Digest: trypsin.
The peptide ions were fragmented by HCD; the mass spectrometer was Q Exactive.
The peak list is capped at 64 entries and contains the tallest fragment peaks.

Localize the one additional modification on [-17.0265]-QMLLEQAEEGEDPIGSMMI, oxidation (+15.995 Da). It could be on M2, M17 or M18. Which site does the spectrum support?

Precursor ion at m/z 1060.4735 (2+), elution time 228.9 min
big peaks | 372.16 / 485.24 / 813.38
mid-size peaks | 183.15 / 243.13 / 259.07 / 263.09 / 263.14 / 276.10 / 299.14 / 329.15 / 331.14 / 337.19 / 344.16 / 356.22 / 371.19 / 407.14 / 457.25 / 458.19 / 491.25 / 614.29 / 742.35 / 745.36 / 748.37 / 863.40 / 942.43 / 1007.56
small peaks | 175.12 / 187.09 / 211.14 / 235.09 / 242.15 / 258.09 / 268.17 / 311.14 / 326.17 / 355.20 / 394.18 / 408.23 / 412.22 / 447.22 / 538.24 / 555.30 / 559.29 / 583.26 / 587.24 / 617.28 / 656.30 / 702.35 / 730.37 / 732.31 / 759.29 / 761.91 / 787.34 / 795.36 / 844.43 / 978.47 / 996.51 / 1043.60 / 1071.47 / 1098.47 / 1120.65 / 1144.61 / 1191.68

Checked against b3 at 372.16, b4 at 485.24 and b7 at 813.38: M2 fits, no fit for M17. M2 accounts for b3 at 372.16, b4 at 485.24 and b7 at 813.38, which M18 cannot do. The modification is assigned to M2: [-17.0265]-QM[+15.9949]LLEQAEEGEDPIGSMMI.

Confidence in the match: 0.90
Peak identities: {"b3": 372.16, "b4": 485.24, "b7": 813.38, "b5": 614.29, "y2": 263.14, "y7": 748.37, "a4": 457.25, "b6": 742.35, "b2": 259.07, "int(LE)": 243.13, "int(GSM)": 276.10, "int(PI-CO)": 183.15, "int(MM)": 263.09, "a3": 344.16, "int(EQAE)": 458.19, "b8": 942.43, "int(LLE)": 356.22, "int(GSMM)": 407.14, "int(LEQ)": 371.19, "y8": 863.40, "int(EQA)": 329.15, "b7-H2O": 795.36, "b9": 1071.47, "int(PIGS)": 355.20, "int(DPI)": 326.17, "int(MM-CO)": 235.09, "int(PI)": 211.14, "int(PIG)": 268.17, "y7-H2O": 730.37, "y3": 394.18, "y5": 538.24, "int(EQA-H2O)": 311.14}